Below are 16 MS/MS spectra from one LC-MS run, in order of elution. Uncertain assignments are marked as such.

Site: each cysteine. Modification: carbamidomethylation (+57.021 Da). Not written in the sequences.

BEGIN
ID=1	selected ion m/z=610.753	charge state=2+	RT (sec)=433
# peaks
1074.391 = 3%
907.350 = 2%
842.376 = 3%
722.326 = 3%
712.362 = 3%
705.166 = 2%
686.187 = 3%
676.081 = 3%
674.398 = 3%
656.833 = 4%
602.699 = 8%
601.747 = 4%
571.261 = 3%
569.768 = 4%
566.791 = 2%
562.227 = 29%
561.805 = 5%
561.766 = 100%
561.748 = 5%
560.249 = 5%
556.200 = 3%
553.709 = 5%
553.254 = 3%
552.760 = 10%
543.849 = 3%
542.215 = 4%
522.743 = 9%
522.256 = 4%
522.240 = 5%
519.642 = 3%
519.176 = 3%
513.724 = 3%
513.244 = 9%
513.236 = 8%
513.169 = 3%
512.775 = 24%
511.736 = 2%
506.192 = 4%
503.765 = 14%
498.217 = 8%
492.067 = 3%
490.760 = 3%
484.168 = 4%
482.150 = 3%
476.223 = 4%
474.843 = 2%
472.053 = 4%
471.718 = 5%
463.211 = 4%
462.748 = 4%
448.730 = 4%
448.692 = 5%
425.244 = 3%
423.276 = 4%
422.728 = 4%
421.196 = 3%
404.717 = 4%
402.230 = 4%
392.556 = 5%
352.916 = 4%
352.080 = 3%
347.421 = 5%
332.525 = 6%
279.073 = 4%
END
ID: T[+79.9663]PTS[+79.9663]SGKPSAK
Confidence in the match: very weak
Could also be: T[+79.9663]PTSS[+79.9663]GKPSAK, very weak; T[+79.9663]PT[+79.9663]SSGKPSAK, very weak; T[+79.9663]PTSSGKPS[+79.9663]AK, very weak
Marked peaks for the first candidate: [(561.766, "precursor-H3PO4++"), (471.718, "y9++"), (463.211, "y9-NH3++"), (402.230, "y4+"), (601.747, "precursor-H2O++"), (279.073, "b2+"), (422.728, "y9-H3PO4++"), (421.196, "y8++"), (1074.391, "b10+"), (511.736, "y10-NH3++")]

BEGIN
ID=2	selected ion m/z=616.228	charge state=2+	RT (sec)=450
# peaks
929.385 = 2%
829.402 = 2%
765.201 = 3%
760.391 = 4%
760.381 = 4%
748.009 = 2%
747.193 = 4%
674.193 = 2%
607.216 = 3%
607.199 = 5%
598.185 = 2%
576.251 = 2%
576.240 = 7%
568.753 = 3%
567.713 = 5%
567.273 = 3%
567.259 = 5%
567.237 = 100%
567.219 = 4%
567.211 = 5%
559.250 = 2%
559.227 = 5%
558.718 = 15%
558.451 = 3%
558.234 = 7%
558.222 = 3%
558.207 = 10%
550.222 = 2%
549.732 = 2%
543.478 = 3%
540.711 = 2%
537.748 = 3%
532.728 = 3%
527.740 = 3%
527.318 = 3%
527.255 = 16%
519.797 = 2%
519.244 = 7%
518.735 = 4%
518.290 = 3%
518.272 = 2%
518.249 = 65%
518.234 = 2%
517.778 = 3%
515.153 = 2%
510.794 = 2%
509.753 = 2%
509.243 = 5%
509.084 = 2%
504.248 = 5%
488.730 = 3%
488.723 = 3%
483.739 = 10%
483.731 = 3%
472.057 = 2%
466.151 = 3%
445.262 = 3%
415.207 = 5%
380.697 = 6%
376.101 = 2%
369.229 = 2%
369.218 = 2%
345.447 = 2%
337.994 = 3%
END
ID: S[+79.9663]HS[+79.9663]PMSNRR
Confidence in the match: moderate
Marked peaks: [(567.237, "precursor-H3PO4++"), (483.739, "y8-H3PO4++"), (380.697, "y6++"), (415.207, "y7-H3PO4++"), (760.391, "y6+"), (532.728, "y8++"), (445.262, "y3+"), (607.216, "precursor-H2O++"), (472.057, "b3+"), (829.402, "y7-H3PO4+")]

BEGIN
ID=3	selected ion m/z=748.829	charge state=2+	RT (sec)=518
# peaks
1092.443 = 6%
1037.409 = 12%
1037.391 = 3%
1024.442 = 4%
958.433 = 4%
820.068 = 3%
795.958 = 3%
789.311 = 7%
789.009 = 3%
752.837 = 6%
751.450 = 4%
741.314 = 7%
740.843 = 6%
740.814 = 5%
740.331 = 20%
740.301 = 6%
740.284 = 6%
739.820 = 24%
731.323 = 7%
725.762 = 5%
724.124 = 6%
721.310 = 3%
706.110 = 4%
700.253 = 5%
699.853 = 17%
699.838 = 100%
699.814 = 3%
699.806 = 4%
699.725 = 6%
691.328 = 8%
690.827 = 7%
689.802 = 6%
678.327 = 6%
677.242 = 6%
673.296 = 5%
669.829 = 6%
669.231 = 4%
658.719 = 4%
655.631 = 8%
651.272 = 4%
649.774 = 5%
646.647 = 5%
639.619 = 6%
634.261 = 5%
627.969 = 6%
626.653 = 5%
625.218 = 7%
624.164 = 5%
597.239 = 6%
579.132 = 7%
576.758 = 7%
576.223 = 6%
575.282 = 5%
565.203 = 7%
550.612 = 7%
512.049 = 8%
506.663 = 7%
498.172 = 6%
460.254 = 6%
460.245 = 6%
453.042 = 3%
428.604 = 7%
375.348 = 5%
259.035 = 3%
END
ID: ERPS[+79.9663]SREDTPSR
Confidence in the match: very weak
Could also be: ERPSS[+79.9663]REDTPSR, very weak
Marked peaks for the first candidate: [(699.838, "precursor-H3PO4++"), (739.820, "precursor-H2O++"), (1037.409, "b8+"), (740.301, "precursor-NH3++"), (460.254, "y4+"), (575.282, "y5+")]

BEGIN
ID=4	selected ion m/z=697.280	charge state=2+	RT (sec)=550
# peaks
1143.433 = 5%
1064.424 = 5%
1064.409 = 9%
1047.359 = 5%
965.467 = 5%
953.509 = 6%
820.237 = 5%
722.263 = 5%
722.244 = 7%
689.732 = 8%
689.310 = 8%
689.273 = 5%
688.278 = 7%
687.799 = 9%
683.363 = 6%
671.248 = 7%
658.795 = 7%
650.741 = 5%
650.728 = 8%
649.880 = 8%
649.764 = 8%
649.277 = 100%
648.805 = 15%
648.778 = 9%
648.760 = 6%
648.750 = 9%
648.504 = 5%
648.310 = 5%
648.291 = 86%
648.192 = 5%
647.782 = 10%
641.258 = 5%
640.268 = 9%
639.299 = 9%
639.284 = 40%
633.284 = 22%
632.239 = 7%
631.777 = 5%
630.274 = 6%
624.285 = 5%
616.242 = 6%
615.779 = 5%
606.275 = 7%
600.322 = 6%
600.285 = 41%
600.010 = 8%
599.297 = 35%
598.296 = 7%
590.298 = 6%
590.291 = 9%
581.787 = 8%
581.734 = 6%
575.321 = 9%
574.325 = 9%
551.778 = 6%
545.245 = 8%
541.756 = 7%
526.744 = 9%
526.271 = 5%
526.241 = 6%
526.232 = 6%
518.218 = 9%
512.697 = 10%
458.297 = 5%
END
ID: GSS[+79.9663]RQGS[+79.9663]PGSVSK
Confidence in the match: very weak
Could also be: GS[+79.9663]SRQGS[+79.9663]PGSVSK, very weak; GS[+79.9663]S[+79.9663]RQGSPGSVSK, very weak
Marked peaks for the first candidate: [(648.291, "precursor-H3PO4++"), (574.325, "y6+"), (541.756, "y10++"), (688.278, "precursor-H2O++"), (616.242, "y11-H2O++"), (722.263, "b7-H3PO4+"), (820.237, "b7+")]

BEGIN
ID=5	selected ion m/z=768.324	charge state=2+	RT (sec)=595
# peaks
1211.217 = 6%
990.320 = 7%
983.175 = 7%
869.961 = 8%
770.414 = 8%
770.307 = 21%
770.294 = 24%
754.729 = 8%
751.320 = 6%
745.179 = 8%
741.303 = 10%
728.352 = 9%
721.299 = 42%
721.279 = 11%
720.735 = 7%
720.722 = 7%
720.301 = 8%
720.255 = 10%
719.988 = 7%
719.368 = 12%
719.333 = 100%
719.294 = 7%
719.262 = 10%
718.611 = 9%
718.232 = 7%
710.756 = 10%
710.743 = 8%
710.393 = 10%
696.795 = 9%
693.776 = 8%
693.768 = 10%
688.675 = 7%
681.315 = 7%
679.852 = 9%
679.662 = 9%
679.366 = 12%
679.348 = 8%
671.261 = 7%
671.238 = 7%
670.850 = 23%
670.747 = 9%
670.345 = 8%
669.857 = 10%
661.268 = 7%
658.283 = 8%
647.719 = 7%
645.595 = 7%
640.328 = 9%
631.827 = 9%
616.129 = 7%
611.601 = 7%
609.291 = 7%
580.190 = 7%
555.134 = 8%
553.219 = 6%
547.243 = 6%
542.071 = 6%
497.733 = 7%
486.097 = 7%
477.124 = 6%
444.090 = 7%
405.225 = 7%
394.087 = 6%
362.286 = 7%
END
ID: RTSS[+79.9663]SERVS[+79.9663]PGGR
Confidence in the match: very weak
Could also be: RTSSS[+79.9663]ERVS[+79.9663]PGGR, very weak; RTSS[+79.9663]S[+79.9663]ERVSPGGR, very weak; RTS[+79.9663]SSERVS[+79.9663]PGGR, very weak
Marked peaks for the first candidate: [(719.333, "precursor-H3PO4++"), (710.393, "y7-H3PO4+"), (553.219, "y5+"), (547.243, "y10-H3PO4++")]

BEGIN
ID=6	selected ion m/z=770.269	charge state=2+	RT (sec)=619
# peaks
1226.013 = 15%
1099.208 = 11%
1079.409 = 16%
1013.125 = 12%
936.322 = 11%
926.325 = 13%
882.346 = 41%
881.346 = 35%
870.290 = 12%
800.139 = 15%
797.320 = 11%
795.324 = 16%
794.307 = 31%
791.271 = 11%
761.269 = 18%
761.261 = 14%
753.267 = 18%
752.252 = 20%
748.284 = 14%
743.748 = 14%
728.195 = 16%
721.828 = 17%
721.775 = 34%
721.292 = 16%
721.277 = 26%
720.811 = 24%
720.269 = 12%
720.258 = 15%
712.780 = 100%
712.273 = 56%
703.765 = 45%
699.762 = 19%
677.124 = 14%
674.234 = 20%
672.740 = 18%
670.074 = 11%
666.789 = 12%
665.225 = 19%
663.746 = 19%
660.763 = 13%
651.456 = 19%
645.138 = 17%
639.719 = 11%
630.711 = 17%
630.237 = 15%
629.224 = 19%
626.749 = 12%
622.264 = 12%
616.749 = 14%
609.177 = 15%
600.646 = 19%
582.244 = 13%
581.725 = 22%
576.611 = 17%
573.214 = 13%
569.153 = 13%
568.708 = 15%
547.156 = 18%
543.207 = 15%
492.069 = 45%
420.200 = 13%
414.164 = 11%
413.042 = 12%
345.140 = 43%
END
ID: SSSTS[+79.9663]ESGDSDNMR
Confidence in the match: moderate
Marked peaks: [(345.140, "b4-H2O+"), (881.346, "y8+"), (721.775, "precursor-H3PO4++ isotope"), (794.307, "y7+"), (721.277, "precursor-H3PO4++"), (674.234, "y12-H2O++"), (630.711, "y11-H2O++"), (1079.409, "y10-H3PO4+"), (720.258, "y6-NH3+"), (761.261, "precursor-H2O++"), (420.200, "y3+"), (622.264, "y5+"), (639.719, "y11++")]

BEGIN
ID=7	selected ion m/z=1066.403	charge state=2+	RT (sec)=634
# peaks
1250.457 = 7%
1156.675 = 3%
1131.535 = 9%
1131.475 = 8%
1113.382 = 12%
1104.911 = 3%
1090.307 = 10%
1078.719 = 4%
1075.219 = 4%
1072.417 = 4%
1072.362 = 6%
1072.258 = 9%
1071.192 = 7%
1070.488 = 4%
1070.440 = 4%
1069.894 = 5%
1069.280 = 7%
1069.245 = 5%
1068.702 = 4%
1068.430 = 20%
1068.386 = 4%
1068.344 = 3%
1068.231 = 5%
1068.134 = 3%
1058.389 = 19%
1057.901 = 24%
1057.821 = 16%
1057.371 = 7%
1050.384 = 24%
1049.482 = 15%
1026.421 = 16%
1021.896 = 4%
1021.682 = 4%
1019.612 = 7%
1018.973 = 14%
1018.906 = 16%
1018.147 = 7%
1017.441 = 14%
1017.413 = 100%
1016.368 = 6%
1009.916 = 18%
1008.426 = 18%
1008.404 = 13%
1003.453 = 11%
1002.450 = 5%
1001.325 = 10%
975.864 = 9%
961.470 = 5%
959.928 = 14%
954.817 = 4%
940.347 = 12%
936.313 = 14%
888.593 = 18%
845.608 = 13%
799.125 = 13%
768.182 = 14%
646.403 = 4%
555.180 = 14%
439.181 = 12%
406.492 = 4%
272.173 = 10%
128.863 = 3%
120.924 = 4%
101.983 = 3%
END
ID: IDASKNEEDEGHS[+79.9663]NSS[+79.9663]PR
Confidence in the match: very weak
Could also be: IDASKNEEDEGHSNS[+79.9663]S[+79.9663]PR, very weak
Marked peaks for the first candidate: [(1017.413, "precursor-H3PO4++"), (1057.901, "precursor-NH3++"), (272.173, "y2+"), (1001.325, "y8+"), (1131.475, "b10+"), (1002.450, "b9+")]

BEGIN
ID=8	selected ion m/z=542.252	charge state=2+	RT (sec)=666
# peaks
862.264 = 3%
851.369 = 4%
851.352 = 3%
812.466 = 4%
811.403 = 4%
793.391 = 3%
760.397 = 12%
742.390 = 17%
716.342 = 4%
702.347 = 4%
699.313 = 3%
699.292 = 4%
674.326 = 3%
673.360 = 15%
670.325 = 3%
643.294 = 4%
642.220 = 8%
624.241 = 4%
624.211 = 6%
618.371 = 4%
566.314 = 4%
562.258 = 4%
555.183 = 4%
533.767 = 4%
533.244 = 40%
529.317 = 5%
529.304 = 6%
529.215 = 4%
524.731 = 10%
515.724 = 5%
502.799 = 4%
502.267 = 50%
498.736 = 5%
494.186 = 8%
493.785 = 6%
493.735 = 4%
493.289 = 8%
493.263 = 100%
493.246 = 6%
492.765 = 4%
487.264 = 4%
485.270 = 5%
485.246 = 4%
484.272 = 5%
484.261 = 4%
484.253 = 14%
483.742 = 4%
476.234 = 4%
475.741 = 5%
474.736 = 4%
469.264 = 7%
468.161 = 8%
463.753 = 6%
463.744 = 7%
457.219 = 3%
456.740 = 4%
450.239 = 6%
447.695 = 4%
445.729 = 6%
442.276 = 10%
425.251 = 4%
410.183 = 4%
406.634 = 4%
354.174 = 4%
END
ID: SRS[+79.9663]GSSPGLR
Confidence in the match: moderate
Could also be: S[+79.9663]RSGSSPGLR, very weak
Marked peaks for the first candidate: [(493.263, "precursor-H3PO4++"), (533.244, "precursor-H2O++"), (742.390, "y8-H3PO4+"), (673.360, "y7+"), (442.276, "y4+"), (468.161, "b4+"), (642.220, "b6+"), (529.304, "y5+"), (624.211, "b6-H2O+"), (498.736, "y9++"), (811.403, "b9-H3PO4+"), (555.183, "b5+"), (425.251, "y4-NH3+"), (457.219, "b5-H3PO4+")]

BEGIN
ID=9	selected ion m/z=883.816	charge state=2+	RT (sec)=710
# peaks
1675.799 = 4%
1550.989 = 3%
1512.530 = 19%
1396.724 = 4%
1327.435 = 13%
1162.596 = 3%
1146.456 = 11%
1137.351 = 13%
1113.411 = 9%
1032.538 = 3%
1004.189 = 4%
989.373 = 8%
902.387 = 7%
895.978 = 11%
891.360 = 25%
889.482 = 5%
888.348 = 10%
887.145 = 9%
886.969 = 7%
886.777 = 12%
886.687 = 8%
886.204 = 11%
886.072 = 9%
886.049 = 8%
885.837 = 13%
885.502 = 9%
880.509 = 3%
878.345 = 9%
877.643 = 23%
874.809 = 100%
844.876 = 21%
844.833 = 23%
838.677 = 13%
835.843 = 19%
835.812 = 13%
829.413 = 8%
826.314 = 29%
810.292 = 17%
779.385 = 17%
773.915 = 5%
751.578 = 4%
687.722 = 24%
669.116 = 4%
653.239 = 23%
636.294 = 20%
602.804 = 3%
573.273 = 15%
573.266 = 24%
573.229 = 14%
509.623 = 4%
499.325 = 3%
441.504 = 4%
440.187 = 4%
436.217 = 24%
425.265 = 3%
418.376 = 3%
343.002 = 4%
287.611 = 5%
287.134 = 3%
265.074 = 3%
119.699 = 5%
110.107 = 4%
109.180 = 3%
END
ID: DY[+79.9663]TYRDY[+79.9663]GHSSSR
Confidence in the match: very weak
Could also be: DY[+79.9663]TY[+79.9663]RDYGHSSSR, very weak; DYTY[+79.9663]RDY[+79.9663]GHSSSR, very weak
Marked peaks for the first candidate: [(874.809, "precursor-H2O++"), (826.314, "y12++"), (436.217, "y4+"), (573.273, "y5+"), (1137.351, "b7+")]

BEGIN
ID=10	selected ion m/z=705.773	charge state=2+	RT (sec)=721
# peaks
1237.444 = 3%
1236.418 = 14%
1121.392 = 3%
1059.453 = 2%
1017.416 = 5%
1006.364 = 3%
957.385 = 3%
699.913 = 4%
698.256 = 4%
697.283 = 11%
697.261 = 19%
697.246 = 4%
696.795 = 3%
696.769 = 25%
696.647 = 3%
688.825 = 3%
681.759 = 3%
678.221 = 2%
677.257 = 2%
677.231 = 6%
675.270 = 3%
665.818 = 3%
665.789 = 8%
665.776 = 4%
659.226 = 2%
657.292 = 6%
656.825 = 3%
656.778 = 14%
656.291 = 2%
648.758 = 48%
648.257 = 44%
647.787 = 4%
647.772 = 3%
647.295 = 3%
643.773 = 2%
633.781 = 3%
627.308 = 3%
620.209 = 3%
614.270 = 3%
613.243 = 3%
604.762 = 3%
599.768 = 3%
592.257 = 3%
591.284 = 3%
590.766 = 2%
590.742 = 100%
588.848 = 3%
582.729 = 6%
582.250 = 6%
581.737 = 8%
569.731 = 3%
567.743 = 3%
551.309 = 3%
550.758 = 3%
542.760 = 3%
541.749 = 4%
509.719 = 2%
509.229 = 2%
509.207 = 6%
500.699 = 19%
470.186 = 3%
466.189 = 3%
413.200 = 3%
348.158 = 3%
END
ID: DDYPSRGY[+79.9663]SDR
Confidence in the match: moderate
Could also be: DDYPSRGYS[+79.9663]DR, very weak
Marked peaks for the first candidate: [(590.742, "y9++"), (648.758, "y10++ isotope"), (648.257, "y10++"), (696.769, "precursor-H2O++"), (500.699, "y8-NH3++"), (697.261, "precursor-NH3++"), (656.778, "precursor-H3PO4++"), (1236.418, "b10+"), (581.737, "y9-H2O++"), (509.207, "y8++"), (677.231, "y5+"), (1017.416, "y8+"), (620.209, "y4+"), (348.158, "int(YPS)"), (1121.392, "b9+")]

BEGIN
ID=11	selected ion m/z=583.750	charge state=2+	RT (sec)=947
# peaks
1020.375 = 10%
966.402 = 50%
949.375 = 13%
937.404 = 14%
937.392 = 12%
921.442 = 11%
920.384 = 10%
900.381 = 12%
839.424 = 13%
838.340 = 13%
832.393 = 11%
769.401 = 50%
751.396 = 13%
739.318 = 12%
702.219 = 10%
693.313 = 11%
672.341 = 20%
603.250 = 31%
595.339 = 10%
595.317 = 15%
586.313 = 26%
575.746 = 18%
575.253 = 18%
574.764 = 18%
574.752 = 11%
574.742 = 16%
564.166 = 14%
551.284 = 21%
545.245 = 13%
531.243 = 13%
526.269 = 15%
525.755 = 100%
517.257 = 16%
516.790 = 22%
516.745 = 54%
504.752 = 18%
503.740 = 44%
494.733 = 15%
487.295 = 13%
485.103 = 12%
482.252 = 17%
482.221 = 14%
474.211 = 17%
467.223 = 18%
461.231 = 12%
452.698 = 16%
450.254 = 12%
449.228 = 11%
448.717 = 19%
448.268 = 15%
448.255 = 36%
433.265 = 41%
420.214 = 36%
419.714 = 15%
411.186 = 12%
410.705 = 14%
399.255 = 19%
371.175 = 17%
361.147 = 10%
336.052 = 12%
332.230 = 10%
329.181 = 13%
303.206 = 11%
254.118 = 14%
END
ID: ETS[+79.9663]PSHPGFK
Confidence in the match: strong
Calculated mass: 1165.4805 Da
Bonds covered: 4 of 9
Marked peaks: [(769.401, "y7+"), (448.255, "y4+"), (672.341, "y6+"), (574.742, "precursor-H2O++"), (419.714, "y8-H3PO4++"), (564.166, "b5-H2O+"), (751.396, "y7-H2O+"), (1020.375, "b9+")]

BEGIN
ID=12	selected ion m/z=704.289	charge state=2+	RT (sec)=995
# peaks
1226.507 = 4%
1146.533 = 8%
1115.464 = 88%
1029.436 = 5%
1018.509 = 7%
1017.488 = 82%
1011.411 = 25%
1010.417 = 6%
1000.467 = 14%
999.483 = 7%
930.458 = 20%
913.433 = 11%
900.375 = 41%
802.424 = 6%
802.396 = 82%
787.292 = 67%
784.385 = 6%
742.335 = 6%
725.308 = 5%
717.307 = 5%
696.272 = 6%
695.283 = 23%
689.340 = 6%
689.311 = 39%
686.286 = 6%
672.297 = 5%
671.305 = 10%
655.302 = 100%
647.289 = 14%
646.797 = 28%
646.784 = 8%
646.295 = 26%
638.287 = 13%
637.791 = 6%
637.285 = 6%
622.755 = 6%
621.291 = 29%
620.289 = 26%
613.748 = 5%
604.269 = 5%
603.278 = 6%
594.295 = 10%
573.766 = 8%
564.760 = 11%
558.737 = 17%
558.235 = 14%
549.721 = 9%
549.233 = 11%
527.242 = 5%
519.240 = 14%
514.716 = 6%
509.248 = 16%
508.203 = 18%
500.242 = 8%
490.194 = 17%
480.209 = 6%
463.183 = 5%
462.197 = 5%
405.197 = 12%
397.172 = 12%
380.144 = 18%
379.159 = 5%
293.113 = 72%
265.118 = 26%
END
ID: YESQLS[+79.9663]TNEEK
Confidence in the match: strong
Could also be: YESQLST[+79.9663]NEEK, very weak
Calculated mass: 1406.5603 Da
Bonds covered: 8 of 10
Marked peaks for the first candidate: [(655.302, "precursor-H3PO4++"), (1115.464, "y9+"), (1017.488, "y9-H3PO4+"), (802.396, "y7-H3PO4+"), (293.113, "b2+"), (787.292, "y6+"), (900.375, "y7+"), (689.311, "y6-H3PO4+"), (621.291, "b5+"), (265.118, "a2+"), (620.289, "y5+"), (1011.411, "y8-NH3+"), (695.283, "precursor-H2O++"), (930.458, "y8-H3PO4+"), (508.203, "b4+"), (380.144, "b3+"), (558.737, "y9++ isotope"), (490.194, "b4-H2O+"), (509.248, "y9-H3PO4++"), (519.240, "y4+"), (558.235, "y9++"), (405.197, "y3+"), (549.233, "y9-H2O++"), (549.721, "y9-NH3++"), (1146.533, "y10-H3PO4+"), (573.766, "y10-H3PO4++"), (622.755, "y10++"), (480.209, "a4+"), (514.716, "y8++"), (603.278, "b5-H2O+"), (1010.417, "y8-H2O+"), (613.748, "y10-H2O++")]

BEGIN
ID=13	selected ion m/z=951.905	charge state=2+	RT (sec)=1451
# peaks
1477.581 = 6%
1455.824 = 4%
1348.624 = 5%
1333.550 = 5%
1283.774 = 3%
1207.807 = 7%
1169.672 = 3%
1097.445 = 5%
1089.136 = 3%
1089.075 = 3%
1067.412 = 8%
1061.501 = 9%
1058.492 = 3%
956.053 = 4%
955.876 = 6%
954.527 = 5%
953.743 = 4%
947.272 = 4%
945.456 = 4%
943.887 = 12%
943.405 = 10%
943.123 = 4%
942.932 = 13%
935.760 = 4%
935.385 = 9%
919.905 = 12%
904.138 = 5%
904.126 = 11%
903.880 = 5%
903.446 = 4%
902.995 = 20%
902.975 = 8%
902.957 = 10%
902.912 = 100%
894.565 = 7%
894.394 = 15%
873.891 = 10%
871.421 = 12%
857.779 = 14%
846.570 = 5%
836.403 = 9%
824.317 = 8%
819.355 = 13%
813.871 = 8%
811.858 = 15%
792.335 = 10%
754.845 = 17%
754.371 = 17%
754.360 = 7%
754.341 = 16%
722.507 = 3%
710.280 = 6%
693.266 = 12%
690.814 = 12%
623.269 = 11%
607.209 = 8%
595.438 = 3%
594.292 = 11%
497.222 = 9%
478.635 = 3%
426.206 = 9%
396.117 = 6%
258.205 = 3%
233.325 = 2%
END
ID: S[+79.9663]LDGASVNENHEIYM[+15.9949]K
Confidence in the match: strong
Calculated mass: 1901.7867 Da
Bonds covered: 5 of 15
Marked peaks: [(902.912, "precursor-H3PO4++"), (754.845, "y13++ isotope"), (754.341, "y13++"), (811.858, "y14++"), (819.355, "y6-NH3+"), (919.905, "precursor-CH4SO++"), (943.405, "precursor-NH3++"), (836.403, "y6+"), (426.206, "b5-H3PO4+"), (824.317, "b8+"), (1067.412, "b10+"), (396.117, "b3+"), (710.280, "b7+"), (1348.624, "b13-H3PO4+")]

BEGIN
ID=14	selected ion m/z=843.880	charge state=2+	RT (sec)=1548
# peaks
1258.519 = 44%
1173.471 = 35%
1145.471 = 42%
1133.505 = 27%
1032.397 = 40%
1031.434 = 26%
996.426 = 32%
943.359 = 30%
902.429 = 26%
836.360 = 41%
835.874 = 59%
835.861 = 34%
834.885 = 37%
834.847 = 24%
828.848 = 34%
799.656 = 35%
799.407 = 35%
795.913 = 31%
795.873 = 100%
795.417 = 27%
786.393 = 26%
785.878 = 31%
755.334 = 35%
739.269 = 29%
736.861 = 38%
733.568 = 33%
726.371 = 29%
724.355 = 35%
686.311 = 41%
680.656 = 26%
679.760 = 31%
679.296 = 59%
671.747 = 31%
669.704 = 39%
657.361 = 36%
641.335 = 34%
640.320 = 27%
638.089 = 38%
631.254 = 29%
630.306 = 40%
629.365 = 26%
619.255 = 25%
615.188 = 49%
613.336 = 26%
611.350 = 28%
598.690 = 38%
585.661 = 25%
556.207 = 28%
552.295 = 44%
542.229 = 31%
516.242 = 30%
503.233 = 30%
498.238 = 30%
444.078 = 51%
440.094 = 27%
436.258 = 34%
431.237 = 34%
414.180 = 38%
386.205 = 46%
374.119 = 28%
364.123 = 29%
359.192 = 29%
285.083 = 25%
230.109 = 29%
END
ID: AASSLNLS[+79.9663]NGETESVK
Confidence in the match: very weak
Could also be: AASSLNLSNGETES[+79.9663]VK, very weak; AASSLNLSNGET[+79.9663]ESVK, very weak
Marked peaks for the first candidate: [(834.885, "precursor-H2O++"), (657.361, "b7+"), (230.109, "b3+"), (726.371, "b8-H3PO4+"), (640.320, "b7-NH3+"), (629.365, "a7+")]

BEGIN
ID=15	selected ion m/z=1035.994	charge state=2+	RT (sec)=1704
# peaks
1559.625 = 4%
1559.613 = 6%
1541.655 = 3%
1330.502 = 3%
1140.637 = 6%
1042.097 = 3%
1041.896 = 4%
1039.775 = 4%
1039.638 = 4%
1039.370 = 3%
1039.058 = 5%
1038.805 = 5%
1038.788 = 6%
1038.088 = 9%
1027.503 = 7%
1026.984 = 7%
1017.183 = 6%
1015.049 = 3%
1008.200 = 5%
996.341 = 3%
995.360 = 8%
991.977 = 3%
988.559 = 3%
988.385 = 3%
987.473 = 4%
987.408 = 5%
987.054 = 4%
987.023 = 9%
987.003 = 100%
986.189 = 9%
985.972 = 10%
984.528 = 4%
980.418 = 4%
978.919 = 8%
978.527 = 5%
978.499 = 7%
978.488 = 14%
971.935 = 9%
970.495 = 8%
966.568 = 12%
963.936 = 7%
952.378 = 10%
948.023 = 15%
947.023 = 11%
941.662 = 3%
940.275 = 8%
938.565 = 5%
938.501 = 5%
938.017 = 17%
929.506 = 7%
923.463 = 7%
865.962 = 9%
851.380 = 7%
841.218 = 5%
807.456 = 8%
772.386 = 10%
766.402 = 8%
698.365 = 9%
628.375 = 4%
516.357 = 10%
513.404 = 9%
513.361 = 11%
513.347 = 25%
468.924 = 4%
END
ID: TQLSQGRS[+79.9663]S[+79.9663]PQLDPLRK
Confidence in the match: weak
Could also be: TQLS[+79.9663]QGRSS[+79.9663]PQLDPLRK, very weak; T[+79.9663]QLSQGRSS[+79.9663]PQLDPLRK, very weak
Marked peaks for the first candidate: [(987.003, "precursor-H3PO4++"), (513.347, "y4+"), (966.568, "y8+"), (772.386, "y13-H3PO4++"), (1026.984, "precursor-H2O++"), (628.375, "y5+"), (1330.502, "b11+")]

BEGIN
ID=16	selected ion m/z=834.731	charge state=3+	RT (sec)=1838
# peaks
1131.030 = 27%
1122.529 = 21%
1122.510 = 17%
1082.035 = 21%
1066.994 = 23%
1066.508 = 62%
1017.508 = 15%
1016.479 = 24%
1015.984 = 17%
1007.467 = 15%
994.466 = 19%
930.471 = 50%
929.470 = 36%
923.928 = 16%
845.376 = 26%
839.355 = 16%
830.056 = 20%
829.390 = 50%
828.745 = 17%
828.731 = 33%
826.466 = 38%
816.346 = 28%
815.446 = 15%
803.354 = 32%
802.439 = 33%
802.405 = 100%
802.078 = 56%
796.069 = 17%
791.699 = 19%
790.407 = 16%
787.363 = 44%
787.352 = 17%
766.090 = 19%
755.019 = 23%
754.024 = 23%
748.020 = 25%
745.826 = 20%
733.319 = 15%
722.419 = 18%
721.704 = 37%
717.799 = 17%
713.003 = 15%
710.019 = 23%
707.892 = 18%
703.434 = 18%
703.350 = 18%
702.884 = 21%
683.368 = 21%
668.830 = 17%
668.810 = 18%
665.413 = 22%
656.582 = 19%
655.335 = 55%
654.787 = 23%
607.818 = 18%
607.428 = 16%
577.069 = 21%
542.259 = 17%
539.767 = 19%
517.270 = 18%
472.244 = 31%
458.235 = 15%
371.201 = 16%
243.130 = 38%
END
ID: LEQTSVRDPS[+79.9663]PEADAPVLGSPEK
Confidence in the match: strong
Calculated mass: 2501.1687 Da
Bonds covered: 9 of 22
Marked peaks: [(1066.508, "y20++"), (802.078, "precursor-H3PO4+++"), (655.335, "y13++"), (787.363, "y15++"), (826.466, "y8+"), (243.130, "b2+"), (929.470, "b8+"), (828.731, "precursor-H2O+++"), (803.354, "b14++"), (472.244, "b4+"), (1016.479, "y19++ isotope"), (754.024, "y21+++"), (745.826, "b13++"), (517.270, "y5+"), (1015.984, "y19++"), (1017.508, "y20-H3PO4++"), (458.235, "int(SVRD)"), (1007.467, "y19-NH3++")]

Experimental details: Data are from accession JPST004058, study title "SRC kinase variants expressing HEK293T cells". The analysed material came from Homo sapiens. The sample: strain: HEK293T; material: cell lysate; extract: TiO2 phosphopeptide enrichment. Proteins were digested with trypsin.